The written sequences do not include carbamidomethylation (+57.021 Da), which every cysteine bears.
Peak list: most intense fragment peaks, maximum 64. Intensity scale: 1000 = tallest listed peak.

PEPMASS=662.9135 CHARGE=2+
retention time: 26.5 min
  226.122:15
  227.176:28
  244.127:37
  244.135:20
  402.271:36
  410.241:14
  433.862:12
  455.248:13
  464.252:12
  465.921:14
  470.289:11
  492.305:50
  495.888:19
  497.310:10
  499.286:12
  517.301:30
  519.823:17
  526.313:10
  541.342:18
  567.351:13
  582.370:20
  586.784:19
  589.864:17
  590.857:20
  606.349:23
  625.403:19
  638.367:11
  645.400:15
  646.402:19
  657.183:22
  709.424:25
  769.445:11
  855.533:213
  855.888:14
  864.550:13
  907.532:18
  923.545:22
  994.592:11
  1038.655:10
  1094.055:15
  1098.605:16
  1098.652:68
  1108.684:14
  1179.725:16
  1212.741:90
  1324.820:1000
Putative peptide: LLDKPLKDALAK
Reliability: 99%
Modified residues: none; Monoisotopic mass: 1323.8126 Da; Precursor error: -0.1 ppm; Backbone bonds with an ion: 8 of 11; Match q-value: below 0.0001; Order taken from the database: D3-K4, L10-A11
Explained peaks: 402.271 y4+, 517.301 y5+ +D, 645.400 y6+ +K, 855.533 y8+ +PL, 1098.652 y10+ +DK, 227.176 b2+ +LL, 470.289 b4+ +DK, 567.351 b5+ +P, 923.545 b8+ +LKD, 994.592 b9+ +A, 589.864 b11++ +LA, 499.286 y5-H2O+, 1324.820 precursor+

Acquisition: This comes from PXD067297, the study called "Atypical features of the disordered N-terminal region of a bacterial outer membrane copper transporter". Organism(s): Caulobacter vibrioides NA1000. Experimental condition: strain: NA1000; medium: PYE. The proteins had been digested by trypsin. Measurements were performed with timsTOF Pro as the instrument.